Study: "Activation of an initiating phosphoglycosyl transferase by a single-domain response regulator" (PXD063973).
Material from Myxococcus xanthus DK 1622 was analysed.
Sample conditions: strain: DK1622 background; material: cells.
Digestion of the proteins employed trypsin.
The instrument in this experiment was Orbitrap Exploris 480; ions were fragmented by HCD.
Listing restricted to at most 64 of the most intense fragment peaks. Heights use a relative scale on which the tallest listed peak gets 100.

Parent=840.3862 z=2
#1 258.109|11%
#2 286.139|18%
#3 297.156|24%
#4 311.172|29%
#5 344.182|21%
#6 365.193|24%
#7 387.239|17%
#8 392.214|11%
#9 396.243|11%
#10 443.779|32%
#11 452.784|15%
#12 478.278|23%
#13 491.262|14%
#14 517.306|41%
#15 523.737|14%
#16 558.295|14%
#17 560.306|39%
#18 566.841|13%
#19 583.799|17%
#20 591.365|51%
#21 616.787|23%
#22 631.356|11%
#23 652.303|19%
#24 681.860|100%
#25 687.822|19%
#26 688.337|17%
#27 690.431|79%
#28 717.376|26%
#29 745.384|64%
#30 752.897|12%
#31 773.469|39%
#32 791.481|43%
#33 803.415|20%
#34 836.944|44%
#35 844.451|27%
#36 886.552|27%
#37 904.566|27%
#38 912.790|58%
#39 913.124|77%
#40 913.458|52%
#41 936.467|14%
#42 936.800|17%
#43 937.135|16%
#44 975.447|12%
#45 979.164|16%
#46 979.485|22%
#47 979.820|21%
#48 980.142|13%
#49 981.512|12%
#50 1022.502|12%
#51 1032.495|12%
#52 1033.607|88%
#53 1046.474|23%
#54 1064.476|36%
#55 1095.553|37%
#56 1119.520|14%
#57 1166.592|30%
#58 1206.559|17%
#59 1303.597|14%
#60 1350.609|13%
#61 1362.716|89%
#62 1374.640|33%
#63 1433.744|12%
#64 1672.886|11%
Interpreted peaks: 1032.495 = y8+; 1119.520 = y9+; 1206.559 = y10+; 1350.609 = y12+
Sequence: DTLGSSSGFQSFQYR, probability 90%
Modifications: none; Molecular formula: C73H106N20O26; Calculated monoisotopic mass: 1678.7587 Da; Precursor error: -0.5 ppm; Cleavages seen: 4 of 14; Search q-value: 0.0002; From protein: Tryptophan 2,3-dioxygenase (kynA, Q1CVR6); Position in protein: 118-132; Organism: Myxococcus xanthus; Measured neutral mass: 1678.758 Da